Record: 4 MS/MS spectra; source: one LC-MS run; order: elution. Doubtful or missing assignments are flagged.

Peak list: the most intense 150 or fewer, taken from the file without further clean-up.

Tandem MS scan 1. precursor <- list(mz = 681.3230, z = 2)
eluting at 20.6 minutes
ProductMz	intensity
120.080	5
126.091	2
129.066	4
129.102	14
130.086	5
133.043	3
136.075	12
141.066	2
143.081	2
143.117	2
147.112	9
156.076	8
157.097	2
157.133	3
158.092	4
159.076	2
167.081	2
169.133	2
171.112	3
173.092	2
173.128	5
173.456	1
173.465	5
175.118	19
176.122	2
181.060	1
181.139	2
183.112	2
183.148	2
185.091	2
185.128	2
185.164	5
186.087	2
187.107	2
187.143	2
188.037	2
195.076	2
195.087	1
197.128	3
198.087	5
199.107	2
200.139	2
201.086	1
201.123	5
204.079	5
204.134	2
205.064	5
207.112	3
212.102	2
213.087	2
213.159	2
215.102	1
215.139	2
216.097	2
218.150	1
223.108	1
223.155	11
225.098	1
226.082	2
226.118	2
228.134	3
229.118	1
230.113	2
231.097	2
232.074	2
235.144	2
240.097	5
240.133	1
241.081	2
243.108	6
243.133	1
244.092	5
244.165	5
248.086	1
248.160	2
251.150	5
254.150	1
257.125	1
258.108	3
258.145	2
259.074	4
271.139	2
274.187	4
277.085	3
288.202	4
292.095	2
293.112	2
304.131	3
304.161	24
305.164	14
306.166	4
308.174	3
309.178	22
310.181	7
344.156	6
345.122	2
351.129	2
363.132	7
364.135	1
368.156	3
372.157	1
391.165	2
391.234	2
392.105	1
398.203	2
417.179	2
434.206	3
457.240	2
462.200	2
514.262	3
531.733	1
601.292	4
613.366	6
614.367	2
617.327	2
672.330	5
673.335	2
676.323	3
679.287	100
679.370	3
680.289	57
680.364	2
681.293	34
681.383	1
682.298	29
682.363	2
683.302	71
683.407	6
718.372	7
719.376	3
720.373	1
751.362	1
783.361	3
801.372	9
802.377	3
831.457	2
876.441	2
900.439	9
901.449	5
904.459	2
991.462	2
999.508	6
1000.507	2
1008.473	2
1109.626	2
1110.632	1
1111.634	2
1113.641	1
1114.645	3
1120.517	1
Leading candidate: ASGM(ox)VVEASGLTSH (90%)
Peptide ends: one end was not made by the enzyme
Fragment annotation: 141.066 = b2-H2O, 156.076 = y1, 159.076 = b2, 198.087 = b3-H2O, 216.097 = b3, 225.098 = y2-H2O, 243.108 = y2, 344.156 = y3, 345.122 = b4-H2O, 363.132 = b4, 364.135 = b4 iso1, 398.203 = b5-CH4SO, 434.206 = a5, 457.240 = y4, 462.200 = b5, 514.262 = y5, 601.292 = y6, 672.330 = y7, 673.335 = y7 iso1, 783.361 = y8-H2O, 801.372 = y8, 802.377 = y8 iso1, 900.439 = y9, 901.449 = y9 iso1, 999.508 = y10, 1000.507 = y10 iso1

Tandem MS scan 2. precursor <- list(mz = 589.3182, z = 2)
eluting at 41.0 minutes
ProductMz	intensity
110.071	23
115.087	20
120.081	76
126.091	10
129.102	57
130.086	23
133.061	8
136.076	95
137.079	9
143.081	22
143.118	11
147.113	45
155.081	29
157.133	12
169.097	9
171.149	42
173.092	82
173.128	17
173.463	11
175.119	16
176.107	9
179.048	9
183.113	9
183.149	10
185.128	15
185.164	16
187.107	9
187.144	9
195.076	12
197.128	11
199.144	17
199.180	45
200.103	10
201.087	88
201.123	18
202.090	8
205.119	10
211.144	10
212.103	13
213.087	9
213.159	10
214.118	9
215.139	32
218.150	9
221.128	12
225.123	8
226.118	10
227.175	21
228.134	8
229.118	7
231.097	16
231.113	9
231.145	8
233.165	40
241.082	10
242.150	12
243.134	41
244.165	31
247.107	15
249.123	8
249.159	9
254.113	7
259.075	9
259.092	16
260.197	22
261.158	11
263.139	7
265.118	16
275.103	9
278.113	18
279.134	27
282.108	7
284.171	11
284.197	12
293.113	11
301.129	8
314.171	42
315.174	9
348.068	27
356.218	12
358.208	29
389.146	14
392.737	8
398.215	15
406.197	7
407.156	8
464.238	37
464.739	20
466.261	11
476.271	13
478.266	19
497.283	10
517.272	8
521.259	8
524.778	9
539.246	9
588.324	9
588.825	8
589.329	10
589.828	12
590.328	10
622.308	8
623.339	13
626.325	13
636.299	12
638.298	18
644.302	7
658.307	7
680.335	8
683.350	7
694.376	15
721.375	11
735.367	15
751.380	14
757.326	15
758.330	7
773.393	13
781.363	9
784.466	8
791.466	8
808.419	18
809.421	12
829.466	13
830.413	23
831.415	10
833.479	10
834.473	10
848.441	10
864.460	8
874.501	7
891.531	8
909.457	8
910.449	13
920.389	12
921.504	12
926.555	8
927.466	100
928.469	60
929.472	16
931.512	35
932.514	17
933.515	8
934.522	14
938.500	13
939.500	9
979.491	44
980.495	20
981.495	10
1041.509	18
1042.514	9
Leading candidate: VVDLLCPYQK (75%) / another sequence or form (25%)
Fragment annotation: 129.102 = y1-H2O, 130.086 = y1-NH3, 136.076 = Y immonium, 137.079 = Y immonium iso1, 147.113 = y1, 171.149 = a2, 199.144 = b2, 314.171 = b3, 315.174 = b3 iso1, 638.298 = y5, 751.380 = y6, 864.460 = y7, 979.491 = y8, 980.495 = y8 iso1, 981.495 = y8 iso2

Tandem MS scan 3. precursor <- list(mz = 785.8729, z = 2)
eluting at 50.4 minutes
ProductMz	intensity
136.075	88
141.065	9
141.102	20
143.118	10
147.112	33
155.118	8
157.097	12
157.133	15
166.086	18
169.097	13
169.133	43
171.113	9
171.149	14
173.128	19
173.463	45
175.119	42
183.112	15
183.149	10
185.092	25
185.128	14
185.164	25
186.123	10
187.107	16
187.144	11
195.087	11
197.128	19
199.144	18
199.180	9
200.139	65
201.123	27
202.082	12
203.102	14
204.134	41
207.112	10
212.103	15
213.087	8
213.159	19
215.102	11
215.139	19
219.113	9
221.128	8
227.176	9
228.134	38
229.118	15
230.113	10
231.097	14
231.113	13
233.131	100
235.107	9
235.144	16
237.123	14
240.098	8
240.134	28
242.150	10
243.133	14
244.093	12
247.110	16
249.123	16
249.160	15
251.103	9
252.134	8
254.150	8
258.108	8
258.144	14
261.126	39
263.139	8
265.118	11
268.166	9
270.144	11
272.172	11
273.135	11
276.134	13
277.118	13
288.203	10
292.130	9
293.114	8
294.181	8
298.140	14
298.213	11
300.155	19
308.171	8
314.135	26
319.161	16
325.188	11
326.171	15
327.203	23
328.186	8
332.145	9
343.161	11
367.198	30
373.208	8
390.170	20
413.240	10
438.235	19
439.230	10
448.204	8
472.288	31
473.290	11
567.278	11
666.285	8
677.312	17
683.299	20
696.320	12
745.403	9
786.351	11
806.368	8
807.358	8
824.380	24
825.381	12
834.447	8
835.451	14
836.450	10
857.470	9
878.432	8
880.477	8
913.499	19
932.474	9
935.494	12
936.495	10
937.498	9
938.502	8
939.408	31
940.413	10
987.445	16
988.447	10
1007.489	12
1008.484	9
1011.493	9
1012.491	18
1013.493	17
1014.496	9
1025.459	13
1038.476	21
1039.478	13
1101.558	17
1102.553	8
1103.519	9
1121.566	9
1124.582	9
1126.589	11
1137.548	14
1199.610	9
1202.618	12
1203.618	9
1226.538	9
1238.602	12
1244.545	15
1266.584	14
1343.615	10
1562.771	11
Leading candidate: NLVEQYFTQEN(deam)GK (99%)
Fragment annotation: 136.075 = Y immonium, 147.112 = y1, 186.123 = y2-H2O, 187.107 = y2-NH3, 200.139 = a2, 204.134 = y2, 228.134 = b2, 319.161 = y3, 327.203 = b3, 438.235 = b4-H2O, 448.204 = y4, 567.278 = b5-NH3, 677.312 = y6, 806.368 = y7-H2O, 807.358 = y7-NH3, 824.380 = y7, 825.381 = y7 iso1, 987.445 = y8, 988.447 = y8 iso1, 1226.538 = y10-H2O, 1244.545 = y10, 1343.615 = y11

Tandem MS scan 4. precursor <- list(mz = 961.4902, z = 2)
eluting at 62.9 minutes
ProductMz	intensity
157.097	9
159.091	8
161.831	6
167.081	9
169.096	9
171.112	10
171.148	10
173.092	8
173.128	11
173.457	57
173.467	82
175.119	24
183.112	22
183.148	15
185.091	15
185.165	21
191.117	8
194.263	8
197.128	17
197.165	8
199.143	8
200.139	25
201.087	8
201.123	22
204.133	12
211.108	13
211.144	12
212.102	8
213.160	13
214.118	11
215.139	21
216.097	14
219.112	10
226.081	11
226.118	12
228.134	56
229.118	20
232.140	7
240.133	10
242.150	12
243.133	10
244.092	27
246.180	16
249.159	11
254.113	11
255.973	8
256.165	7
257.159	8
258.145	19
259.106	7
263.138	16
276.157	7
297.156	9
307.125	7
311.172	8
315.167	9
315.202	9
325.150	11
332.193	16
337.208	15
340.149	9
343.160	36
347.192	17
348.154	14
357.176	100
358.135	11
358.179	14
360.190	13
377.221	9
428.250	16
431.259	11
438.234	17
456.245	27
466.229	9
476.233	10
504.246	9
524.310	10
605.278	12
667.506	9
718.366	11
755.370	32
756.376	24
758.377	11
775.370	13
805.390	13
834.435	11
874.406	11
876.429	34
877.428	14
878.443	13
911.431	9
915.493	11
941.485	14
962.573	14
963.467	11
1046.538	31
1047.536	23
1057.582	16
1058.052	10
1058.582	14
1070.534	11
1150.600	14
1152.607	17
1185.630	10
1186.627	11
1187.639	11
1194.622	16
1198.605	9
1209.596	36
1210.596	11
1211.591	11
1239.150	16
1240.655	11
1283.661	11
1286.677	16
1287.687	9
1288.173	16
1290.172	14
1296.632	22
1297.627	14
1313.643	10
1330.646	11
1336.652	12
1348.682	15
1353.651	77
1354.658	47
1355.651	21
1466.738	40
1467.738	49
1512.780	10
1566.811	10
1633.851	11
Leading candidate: INAVLN(deam)SYGIASLEEAEK (85%) / IN(deam)AVLNSYGIASLEEAEK (5%)
Fragment annotation (first sequence): 200.139 = a2, 211.108 = b2-NH3, 228.134 = b2, 258.145 = y2-H2O, 276.157 = y2, 347.192 = y3, 476.233 = y4, 605.278 = y5, 718.366 = y6, 805.390 = y7, 876.429 = b8, 877.428 = b8 iso1, 1046.538 = b10, 1047.536 = b10 iso1, 1186.627 = b12-H2O, 1187.639 = b12-H2O iso1, 1209.596 = y11, 1210.596 = y11 iso1, 1211.591 = y11 iso2, 1296.632 = y12, 1297.627 = y12 iso1

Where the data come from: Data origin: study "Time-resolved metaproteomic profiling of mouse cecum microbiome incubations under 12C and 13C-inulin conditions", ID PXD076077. Proteolytic enzyme: trypsin. Precursors were fragmented using HCD; instrument: Orbitrap Fusion.